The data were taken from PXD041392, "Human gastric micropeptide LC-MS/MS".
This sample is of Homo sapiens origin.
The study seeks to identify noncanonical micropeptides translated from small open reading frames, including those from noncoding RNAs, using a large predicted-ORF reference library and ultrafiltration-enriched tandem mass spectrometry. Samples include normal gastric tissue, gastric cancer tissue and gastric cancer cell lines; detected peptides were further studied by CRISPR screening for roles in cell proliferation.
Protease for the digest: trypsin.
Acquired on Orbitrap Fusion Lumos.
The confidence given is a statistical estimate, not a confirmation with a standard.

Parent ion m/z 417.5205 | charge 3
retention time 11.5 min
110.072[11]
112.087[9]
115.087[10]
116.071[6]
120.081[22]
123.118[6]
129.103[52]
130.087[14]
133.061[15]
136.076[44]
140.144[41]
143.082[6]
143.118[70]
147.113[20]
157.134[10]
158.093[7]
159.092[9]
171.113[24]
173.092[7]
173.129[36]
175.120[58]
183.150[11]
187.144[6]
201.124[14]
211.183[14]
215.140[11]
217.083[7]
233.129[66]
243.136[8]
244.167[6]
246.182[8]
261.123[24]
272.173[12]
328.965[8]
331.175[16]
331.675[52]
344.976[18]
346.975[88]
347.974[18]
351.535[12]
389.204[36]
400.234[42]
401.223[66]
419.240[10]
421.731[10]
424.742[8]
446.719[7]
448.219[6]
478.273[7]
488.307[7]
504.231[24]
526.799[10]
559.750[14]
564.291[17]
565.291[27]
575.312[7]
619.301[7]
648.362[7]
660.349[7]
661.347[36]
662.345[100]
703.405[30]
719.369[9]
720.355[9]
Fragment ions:
y1 +R	175.120
y2 +P	272.173
y3 +F	419.240
y6^2 +SRD	389.204
y7^2 +D	446.719
y8^2 +D	504.231
y1-NH3	158.093
y9-NH3^2	559.750
imm. R-NH3	112.087
imm. F	120.081
Candidate sequences:
1. DQDDSRDFPR (confidence 0.90)
Precursor mass error: +5.9 ppm
Share of listed intensity explained: 14%
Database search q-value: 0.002
From protein: Lipolysis-stimulated lipoprotein receptor (LSR, Q86X29)
Neutral mass: 1249.540 Da
Termini: one end was not made by the enzyme
Residues whose order the peaks leave open: D1-Q2, S5-D7